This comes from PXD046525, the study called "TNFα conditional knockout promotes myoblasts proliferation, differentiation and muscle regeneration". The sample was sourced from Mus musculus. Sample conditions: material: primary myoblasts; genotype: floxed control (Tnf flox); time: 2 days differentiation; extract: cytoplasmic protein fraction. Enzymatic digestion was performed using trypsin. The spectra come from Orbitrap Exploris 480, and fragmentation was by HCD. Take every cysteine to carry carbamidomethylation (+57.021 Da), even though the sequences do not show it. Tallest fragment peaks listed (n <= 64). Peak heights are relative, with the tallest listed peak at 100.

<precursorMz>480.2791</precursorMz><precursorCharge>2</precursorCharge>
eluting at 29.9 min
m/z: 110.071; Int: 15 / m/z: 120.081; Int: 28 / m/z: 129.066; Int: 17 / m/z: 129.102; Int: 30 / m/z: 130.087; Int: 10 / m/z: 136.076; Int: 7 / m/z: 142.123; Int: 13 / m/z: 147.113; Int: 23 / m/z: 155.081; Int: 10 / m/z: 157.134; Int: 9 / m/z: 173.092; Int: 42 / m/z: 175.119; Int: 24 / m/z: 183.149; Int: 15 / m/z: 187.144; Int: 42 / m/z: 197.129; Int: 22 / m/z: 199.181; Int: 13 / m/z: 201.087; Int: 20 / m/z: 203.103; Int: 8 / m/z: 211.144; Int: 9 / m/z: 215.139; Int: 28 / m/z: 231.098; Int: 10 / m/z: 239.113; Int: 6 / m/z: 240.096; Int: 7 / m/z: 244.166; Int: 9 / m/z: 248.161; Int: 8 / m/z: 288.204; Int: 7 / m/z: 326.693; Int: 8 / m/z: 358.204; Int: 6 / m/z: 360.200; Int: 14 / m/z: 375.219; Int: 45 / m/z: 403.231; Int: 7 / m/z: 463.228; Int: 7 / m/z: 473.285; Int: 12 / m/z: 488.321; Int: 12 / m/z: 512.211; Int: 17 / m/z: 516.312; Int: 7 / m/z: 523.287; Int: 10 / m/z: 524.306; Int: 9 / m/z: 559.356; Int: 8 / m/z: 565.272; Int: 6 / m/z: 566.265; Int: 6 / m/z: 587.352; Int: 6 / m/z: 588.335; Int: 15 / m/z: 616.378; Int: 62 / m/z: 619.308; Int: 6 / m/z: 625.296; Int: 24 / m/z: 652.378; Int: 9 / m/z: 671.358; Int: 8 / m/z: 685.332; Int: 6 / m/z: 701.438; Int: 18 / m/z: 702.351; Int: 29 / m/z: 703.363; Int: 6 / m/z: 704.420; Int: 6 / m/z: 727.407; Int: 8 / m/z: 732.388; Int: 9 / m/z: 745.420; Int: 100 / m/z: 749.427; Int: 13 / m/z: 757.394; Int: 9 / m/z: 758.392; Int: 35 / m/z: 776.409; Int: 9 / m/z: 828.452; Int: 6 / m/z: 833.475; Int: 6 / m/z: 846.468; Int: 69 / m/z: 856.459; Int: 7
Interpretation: ITEGASILR (prob. 0.99)
Mods: none
Formula: C41H74N12O14
Precursor error: -1.1 ppm
Share of listed intensity explained: 36%
Protein match: Protein phosphatase 3 catalytic subunit alpha (Ppp3ca, P63328)
Organism: Mus musculus
Termini: one end was not made by the enzyme
Order not shown by the fragments: S6-I7
Assigned peaks: 175.119 y1+, 187.144 a2+, 197.129 b2-H2O+, 215.139 b2+, 288.204 y2+, 488.321 y4+, 559.356 y5+, 616.378 y6+, 727.407 y7-H2O+, 745.420 y7+, 828.452 y8-H2O+, 846.468 y8+